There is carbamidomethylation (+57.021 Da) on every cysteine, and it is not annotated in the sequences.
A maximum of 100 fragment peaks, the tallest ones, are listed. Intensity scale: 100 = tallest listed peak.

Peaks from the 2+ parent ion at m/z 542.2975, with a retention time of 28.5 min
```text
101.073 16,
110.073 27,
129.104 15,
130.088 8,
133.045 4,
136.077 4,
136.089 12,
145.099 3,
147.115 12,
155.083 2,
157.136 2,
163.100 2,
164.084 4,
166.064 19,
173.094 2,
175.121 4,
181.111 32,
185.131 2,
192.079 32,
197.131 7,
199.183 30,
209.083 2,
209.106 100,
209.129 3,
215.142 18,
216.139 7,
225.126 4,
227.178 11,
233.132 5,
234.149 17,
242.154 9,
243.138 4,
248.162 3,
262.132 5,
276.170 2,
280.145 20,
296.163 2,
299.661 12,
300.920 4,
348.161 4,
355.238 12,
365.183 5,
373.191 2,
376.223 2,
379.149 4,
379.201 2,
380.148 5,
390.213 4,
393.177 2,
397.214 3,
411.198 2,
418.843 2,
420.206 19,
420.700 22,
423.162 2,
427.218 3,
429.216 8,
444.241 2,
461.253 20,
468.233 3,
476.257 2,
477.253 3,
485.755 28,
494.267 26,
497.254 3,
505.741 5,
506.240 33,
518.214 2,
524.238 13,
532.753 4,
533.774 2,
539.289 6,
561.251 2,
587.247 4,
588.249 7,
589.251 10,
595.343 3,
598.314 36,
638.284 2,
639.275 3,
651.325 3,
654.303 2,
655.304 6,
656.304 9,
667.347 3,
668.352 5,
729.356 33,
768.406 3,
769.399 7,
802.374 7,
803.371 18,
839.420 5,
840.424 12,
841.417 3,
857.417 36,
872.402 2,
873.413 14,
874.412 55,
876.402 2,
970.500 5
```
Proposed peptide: ILQMHANTR, 99%
PTMs: none; Calculated mass: 1082.5655 Da; Bonds covered: 8 of 8; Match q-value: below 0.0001; Order not fixed by the main ion series: none
Fragment annotation: 175.12 -> y1; 276.17 -> y2; 390.21 -> y3; 461.25 -> y4; 598.31 -> y5; 299.66 -> y5++; 729.36 -> y6; 365.18 -> y6++; 857.42 -> y7; 429.22 -> y7++; 970.50 -> y8; 485.76 -> y8++; 227.18 -> b2; 355.24 -> b3; 373.19 -> y3-NH3; 420.21 -> y7-H2O++; 420.70 -> y7-NH3++; 199.18 -> a2; 101.07 -> Imm-Q; 110.07 -> Imm-H
Probable second peptide in the scan: AHAFCPYSK, charge 2, m/z 540.76; its peaks: 147.12 -> y1; 209.11 -> b2; 234.15 -> y2; 280.15 -> b3; 397.21 -> y3; 427.22 -> b4; 494.27 -> y4; 587.25 -> b5; 654.30 -> y5

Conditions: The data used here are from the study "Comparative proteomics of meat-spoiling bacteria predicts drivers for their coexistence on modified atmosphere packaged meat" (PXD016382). The sample: material: bacterial cells; medium: meat simulation medium; time: exponential growth phase. Proteins were digested with trypsin. Measured on Q Exactive HF-X (HCD).